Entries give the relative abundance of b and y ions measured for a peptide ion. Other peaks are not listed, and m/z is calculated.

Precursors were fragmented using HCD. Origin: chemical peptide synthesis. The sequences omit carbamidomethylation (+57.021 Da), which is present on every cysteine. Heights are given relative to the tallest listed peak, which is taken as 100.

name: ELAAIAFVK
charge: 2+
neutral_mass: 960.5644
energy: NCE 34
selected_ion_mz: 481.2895
mz: [147.113,243.134,246.181,289.189,393.250,464.287,577.371,648.408,719.445,832.529]
intensity: [39,25,43,9,43,100,64,52,86,7]
ann: ["y1","b2","y2","y5++","y3","y4","y5","y6","y7","y8"]

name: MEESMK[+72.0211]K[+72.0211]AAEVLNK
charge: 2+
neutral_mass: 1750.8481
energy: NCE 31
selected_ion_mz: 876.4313
mz: [147.113,261.090,261.156,374.240,390.133,473.308,477.165,540.241,572.832,575.760,640.281,673.388,744.425,746.357,803.379,944.541,1144.657,1150.512,1275.698,1279.554,1362.730]
intensity: [100,66,57,40,38,24,25,6,5,4,9,26,37,2,6,48,22,3,23,2,17]
ann: ["y1","b2","y2","y3","b3","y4","b4","b8++","y9++","b9++","b10++","y6","y7","b12++","b13++","y8","y9","b9","y10","b10","y11"]

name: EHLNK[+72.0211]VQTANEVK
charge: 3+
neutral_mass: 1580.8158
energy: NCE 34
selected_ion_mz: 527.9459
mz: [147.113,246.181,267.109,347.680,375.224,380.193,397.214,489.267,494.236,547.285,560.304,661.352,694.352,789.410,793.420,888.479]
intensity: [52,24,48,32,8,36,4,20,27,6,34,85,100,59,28,4]
ann: ["y1","y2","b2","b5++","y3","b3","b6++","y4","b4","b9++","y5","y6","b5","y7","b6","y8"]

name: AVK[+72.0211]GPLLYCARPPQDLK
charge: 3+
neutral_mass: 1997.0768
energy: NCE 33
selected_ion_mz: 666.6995
mz: [147.113,171.113,260.197,371.229,375.224,428.250,600.335,638.387,697.388,814.435,853.489,869.951,924.526,1627.862]
intensity: [50,44,94,55,8,9,6,7,84,100,21,4,36,7]
ann: ["y1","b2","y2","b3","y3","b4","y5","b6","y6","y14++","y7","b15++","y8","y14"]

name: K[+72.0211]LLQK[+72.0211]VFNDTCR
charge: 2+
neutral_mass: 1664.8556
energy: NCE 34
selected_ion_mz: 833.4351
mz: [175.119,314.207,427.292,555.350,755.466,854.535]
intensity: [33,100,81,19,15,5]
ann: ["y1","b2","b3","b4","b5","b6"]

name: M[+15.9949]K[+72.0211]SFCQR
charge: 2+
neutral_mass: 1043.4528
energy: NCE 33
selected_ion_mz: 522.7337
mz: [175.119,303.178,348.159,435.191]
intensity: [86,89,100,27]
ann: ["y1","y2","b2","b3"]

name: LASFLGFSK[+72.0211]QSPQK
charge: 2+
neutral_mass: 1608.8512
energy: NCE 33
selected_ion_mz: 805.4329
mz: [147.113,185.128,272.160,275.171,372.224,419.229,459.256,587.315,787.431,874.463,1021.531,1078.553,1191.637,1338.705,1425.737]
intensity: [10,26,23,5,39,11,32,10,10,32,24,100,25,5,7]
ann: ["y1","b2","b3","y2","y3","b4","y4","y5","y6","y7","y8","y9","y10","y11","y12"]

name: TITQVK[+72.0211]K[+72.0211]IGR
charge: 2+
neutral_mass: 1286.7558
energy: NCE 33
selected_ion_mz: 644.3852
mz: [175.119,215.139,232.140,316.187,345.224,373.232,422.766,444.245,486.795,528.819,537.319,543.314,545.341,743.430,745.457,844.525,943.546,972.584,1056.630,1073.631,1186.715]
intensity: [27,32,27,5,20,2,4,4,2,2,7,2,32,1,70,66,1,33,4,100,1]
ann: ["y1","b2","y2","b3","y3","y5++","y6++","b4","y7++","b8++","y8++","b5","y4","b6","y5","y6","b7","y7","b8","y8","y9"]

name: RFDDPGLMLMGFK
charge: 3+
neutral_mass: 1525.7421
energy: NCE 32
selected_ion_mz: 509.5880
mz: [147.113,294.181,304.177,351.203,363.688,419.204,482.243,534.231,595.327,688.305,690.826,726.368,801.389,839.452,896.473,932.429]
intensity: [16,4,1,31,6,11,37,73,67,100,3,38,41,10,3,19]
ann: ["y1","y2","b2","y3","y6++","b3","y4","b4","y5","b6","b12++","y6","b7","y7","y8","b8"]

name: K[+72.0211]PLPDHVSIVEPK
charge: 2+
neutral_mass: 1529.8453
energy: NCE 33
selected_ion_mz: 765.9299
mz: [147.113,244.166,298.176,373.208,380.703,411.260,430.237,454.764,472.277,473.753,508.313,512.277,530.295,560.803,579.830,585.361,617.346,623.340,644.351,665.872,672.393,760.399,771.461,859.467,908.520,946.499,1023.547,1059.583,1120.600,1158.652,1233.684,1287.694,1330.737]
intensity: [14,100,23,6,3,88,4,3,5,12,1,2,4,22,2,3,9,5,2,9,12,7,5,12,10,9,5,13,54,16,10,41,8]
ann: ["y1","y2","b2","y3","b6++","b3","b7++","y8++","y4","b8++","b4","y9++","b9++","y10++","b10++","y5","y11++","b5","b11++","y12++","y6","b6","y7","b7","y8","b8","y9","b9","y10","b10","y11","b11","y12"]

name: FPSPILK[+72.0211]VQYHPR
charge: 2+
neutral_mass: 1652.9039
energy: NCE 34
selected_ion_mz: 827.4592
mz: [175.119,245.128,272.172,332.160,409.231,429.213,542.297,556.814,572.294,613.356,655.381,661.883,700.353,705.399,753.925,799.421,999.537,1112.621,1225.705,1322.758,1382.747,1409.790,1506.843]
intensity: [51,42,51,20,27,5,7,5,23,5,5,60,48,15,18,71,82,100,25,87,8,87,6]
ann: ["y1","b2","y2","b3","y3","b4","b5","y8++","y4","y9++","b6","y10++","y5","y11++","y12++","y6","y7","y8","y9","y10","b11","y11","y12"]